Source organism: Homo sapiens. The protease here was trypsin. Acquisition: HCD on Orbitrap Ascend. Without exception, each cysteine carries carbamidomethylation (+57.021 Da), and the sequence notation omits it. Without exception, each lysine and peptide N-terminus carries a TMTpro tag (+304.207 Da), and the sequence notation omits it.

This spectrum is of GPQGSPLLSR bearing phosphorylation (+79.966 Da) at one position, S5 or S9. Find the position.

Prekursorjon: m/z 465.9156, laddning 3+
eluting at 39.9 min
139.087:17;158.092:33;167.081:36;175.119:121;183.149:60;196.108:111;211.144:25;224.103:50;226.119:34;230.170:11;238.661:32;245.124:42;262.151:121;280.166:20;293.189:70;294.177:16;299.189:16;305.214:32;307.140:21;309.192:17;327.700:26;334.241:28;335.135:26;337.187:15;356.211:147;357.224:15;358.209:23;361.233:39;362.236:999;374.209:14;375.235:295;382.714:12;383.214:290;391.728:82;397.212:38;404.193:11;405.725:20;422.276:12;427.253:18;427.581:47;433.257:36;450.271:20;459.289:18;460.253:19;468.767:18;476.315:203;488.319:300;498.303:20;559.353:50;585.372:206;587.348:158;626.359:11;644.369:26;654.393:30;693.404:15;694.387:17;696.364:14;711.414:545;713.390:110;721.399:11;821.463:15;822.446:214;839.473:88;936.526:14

A fit to y3 at 375.235, y4 at 488.319 and y5 at 585.372 is obtained with S5 and not with S9. Modified at S5: GPQGS[+79.9663]PLLSR.

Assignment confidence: very strong, 99%
Marked peaks: 175.12 y1; 262.15 y2; 375.24 y3; 488.32 y4; 585.37 y5; 293.19 y5²⁺; 362.24 b1; 459.29 b2; 587.35 b3; 644.37 b4; 158.09 y1-NH3; 245.12 y2-NH3; 357.22 y3-H2O; 358.21 y3-NH3; 654.39 y6-H3PO4; 327.70 y6-H3PO4²⁺; 711.41 y7-H3PO4; 356.21 y7-H3PO4²⁺; 839.47 y8-H3PO4; 936.53 y9-H3PO4; 468.77 y9-H3PO4²⁺; 626.36 b4-H2O; 713.39 b5-H3PO4; 334.24 a1; 559.35 a3; 433.26 precursor-H3PO4³⁺; 183.15 int. PL-CO; 211.14 int. PL; 226.12 int. PQ; 305.21 tag ion